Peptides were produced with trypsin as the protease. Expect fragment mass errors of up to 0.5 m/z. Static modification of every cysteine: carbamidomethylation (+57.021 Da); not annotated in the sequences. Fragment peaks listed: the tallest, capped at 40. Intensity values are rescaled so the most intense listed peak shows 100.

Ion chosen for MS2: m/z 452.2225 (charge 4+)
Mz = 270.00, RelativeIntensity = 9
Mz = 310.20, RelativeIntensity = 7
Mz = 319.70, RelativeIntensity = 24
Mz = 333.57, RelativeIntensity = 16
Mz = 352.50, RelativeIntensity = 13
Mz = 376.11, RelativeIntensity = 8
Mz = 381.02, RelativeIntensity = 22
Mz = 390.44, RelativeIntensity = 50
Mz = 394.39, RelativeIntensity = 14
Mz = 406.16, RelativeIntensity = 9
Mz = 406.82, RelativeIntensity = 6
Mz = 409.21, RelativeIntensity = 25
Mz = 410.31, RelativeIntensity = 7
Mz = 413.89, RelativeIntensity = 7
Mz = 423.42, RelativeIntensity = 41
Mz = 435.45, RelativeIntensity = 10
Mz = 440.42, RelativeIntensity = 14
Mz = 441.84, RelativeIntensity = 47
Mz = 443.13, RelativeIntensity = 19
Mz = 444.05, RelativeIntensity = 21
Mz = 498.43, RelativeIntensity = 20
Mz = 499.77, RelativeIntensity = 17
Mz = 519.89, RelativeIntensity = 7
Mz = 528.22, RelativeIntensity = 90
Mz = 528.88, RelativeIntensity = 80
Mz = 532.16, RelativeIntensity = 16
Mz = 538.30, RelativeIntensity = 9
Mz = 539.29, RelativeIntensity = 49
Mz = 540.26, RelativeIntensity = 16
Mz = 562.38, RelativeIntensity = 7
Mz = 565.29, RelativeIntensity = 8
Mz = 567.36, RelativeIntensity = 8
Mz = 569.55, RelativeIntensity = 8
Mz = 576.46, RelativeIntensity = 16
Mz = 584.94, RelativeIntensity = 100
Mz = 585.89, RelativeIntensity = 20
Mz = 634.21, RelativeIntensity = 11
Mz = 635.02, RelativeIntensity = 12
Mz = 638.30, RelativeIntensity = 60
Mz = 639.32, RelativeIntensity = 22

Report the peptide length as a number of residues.
A total of 15 residues.

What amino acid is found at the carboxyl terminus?
It is lysine (K).

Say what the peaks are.
310.20 → y2 +YK
539.29 → y4 +ND
638.30 → y5 +V
584.94 → b10(2+)
390.44 → b10(3+)
423.42 → b11(3+) +V
499.77 → b8(2+) or b13(3+)
528.22 → b4 or b9(2+)
540.26 → y4+i
639.32 → y5+i

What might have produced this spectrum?
HDFQKDVQGLVNDYK [high, 99%]